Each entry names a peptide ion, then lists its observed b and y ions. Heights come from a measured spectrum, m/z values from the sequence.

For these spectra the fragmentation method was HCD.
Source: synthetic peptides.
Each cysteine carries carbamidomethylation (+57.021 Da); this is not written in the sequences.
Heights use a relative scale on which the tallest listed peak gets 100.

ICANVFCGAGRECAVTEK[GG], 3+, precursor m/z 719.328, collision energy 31
246.127 20 y3²⁺
261.156 100 y1
274.122 63 b2
345.159 13 b3
390.198 24 y2
411.195 2 y6²⁺
459.202 14 b4
491.246 62 y3
558.270 12 b5
590.314 9 y4
646.307 4 y11²⁺
661.352 3 y5
726.322 8 y12²⁺
783.834 3 b14²⁺
799.856 23 y13²⁺
821.382 3 y6
849.390 20 y14²⁺
906.412 10 y15²⁺
941.930 23 y16²⁺
993.428 5 b9
1021.946 11 y17²⁺
1163.547 11 y9
1234.584 5 y10
1291.606 16 y11
1451.637 12 y12
1598.705 7 y13

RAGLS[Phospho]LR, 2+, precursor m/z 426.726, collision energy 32
175.119 100 y1
285.167 8 b3
288.203 49 y2
398.251 13 b4

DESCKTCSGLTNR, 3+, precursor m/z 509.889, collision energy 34
175.119 29 y1
195.608 1 y3²⁺
245.077 73 b2
252.150 2 y4²⁺
289.162 11 y2
324.177 2 y6²⁺
332.109 5 b3
390.210 70 y3
404.193 2 y7²⁺
454.716 2 y8²⁺
503.294 23 y4
518.764 48 y9²⁺
560.315 54 y5
598.779 32 y10²⁺
642.295 100 y11²⁺
647.347 50 y6
721.282 3 b6
807.378 33 y7
908.425 42 y8
1036.520 10 y9

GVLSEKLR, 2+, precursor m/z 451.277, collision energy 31
157.097 16 b2
175.119 9 y1
270.181 5 b3
288.203 5 y2
316.690 18 y5²⁺
357.213 1 b4
364.221 5 b7²⁺
373.232 36 y6²⁺
416.298 16 y3
422.766 3 y7²⁺
545.341 22 y4
614.351 4 b6
632.373 100 y5
727.435 4 b7
745.457 75 y6

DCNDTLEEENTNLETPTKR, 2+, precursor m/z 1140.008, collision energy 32
175.119 36 y1
276.065 36 b2
303.214 6 y2
390.108 20 b3
404.262 3 y3
501.314 100 y4
505.135 29 b4
602.362 72 y5
606.182 41 b5
719.266 10 b6
731.405 39 y6
780.879 5 y13²⁺
837.421 10 y14²⁺
844.489 25 y7
848.309 14 b7
887.945 18 y15²⁺
945.458 5 y16²⁺
958.532 32 y8
977.352 5 b8
1002.479 6 y17²⁺
1059.579 27 y9
1082.495 6 y18²⁺
1106.394 4 b9
1173.622 46 y10
1220.437 3 b10
1302.665 43 y11
1431.707 49 y12
1548.612 4 b13
1560.750 52 y13
1673.834 20 y14
1774.882 7 y15
1889.909 5 y16

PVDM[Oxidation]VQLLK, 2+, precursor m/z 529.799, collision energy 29
147.113 32 y1
197.128 34 b2
260.197 20 y2
312.155 11 b3
373.281 13 y3
459.191 8 b4
501.340 6 y4
558.259 12 b5
600.408 10 y5
686.318 24 b6
747.443 9 y6
799.402 23 b7
862.470 100 y7
912.486 7 b8
961.539 42 y8

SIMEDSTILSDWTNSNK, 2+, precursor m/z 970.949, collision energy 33
147.113 6 y1
201.123 60 b2
261.156 12 y2
332.164 18 b3
348.188 20 y3
461.206 11 b4
462.231 33 y4
563.278 42 y5
576.233 15 b5
663.265 4 b6
749.358 49 y6
764.313 3 b7
864.385 30 y7
877.397 1 b8
951.417 86 y8
1064.501 100 y9
1177.585 30 y10
1278.632 18 y11
1365.664 15 y12
1480.691 16 y13
1609.734 5 y14
1740.775 2 y15

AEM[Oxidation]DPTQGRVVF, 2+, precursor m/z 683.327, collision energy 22
166.086 5 y1
201.087 7 b2
265.155 15 y2
348.122 12 b3
364.223 2 y3
452.256 5 y8²⁺
463.149 29 b4
501.719 8 b9²⁺
520.324 3 y4
551.253 52 b10²⁺
560.202 2 b5
577.346 21 y5
583.287 29 y10²⁺
600.788 100 b11²⁺
647.808 4 y11²⁺
661.250 4 b6
705.404 6 y6
789.308 8 b7
806.452 4 y7
846.330 1 b8
903.505 38 y8
1002.431 4 b9
1018.532 17 y9
1101.499 14 b10
1165.567 5 y10
1200.568 2 b11

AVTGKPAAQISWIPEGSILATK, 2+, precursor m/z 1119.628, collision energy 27
171.113 2 b2
248.160 7 y2
272.160 9 b3
319.198 8 y3
432.282 10 y4
457.277 20 b5
625.367 4 b7
689.419 6 y7
696.404 12 b8
824.462 8 b9
891.493 11 y17²⁺
915.515 100 y9
937.547 20 b10
955.541 11 y18²⁺
984.052 9 y19²⁺
1028.599 21 y10
1034.575 28 y20²⁺
1210.658 12 b12
1214.678 11 y11
1301.710 36 y12
1323.742 55 b13
1414.794 15 y13
1542.853 13 y14
1549.837 4 b15
1613.890 8 y15
1781.980 90 y17
1920.059 7 b19

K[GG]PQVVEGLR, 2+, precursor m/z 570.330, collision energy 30
175.119 12 y1
288.203 1 y2
340.198 26 b2
345.224 16 y3
449.261 38 y8²⁺
468.257 16 b3
474.267 18 y4
567.325 14 b4
573.336 38 y5
666.393 8 b5
672.404 32 y6
795.436 4 b6
800.462 49 y7
852.457 2 b7
897.515 100 y8
965.541 5 b8

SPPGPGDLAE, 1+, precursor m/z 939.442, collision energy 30
185.092 18 b2
282.145 8 b3
339.166 5 b4
601.283 39 y6
658.304 11 y7
721.352 18 b8
755.357 100 y8
792.389 19 b9
852.410 54 y9

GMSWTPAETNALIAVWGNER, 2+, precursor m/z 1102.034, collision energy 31
175.119 7 y1
189.069 6 b2
276.101 8 b3
304.162 2 y2
418.204 2 y3
462.181 2 b4
475.226 25 y4
563.228 8 b5
661.305 49 y5
760.374 23 y6
820.923 10 y15²⁺
831.411 55 y7
871.447 5 y16²⁺
944.495 27 y8
1057.579 19 y9
1128.616 11 y10
1242.659 14 y11
1343.707 23 y12
1472.749 13 y13
1543.786 6 y14
1640.839 100 y15
1741.887 10 y16

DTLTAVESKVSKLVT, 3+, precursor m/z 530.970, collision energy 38
120.066 53 y1
217.082 100 b2
219.134 38 y2
330.166 4 b3
332.218 3 y3
431.274 8 y8²⁺
460.313 12 y4
495.795 6 y9²⁺
545.329 25 y10²⁺
547.345 20 y5
580.848 24 y11²⁺
630.346 6 b12²⁺
631.372 34 y12²⁺
646.413 14 y6
687.914 8 y13²⁺
736.422 5 b14²⁺
774.508 9 y7
861.540 21 y8
990.583 21 y9
1089.651 7 y10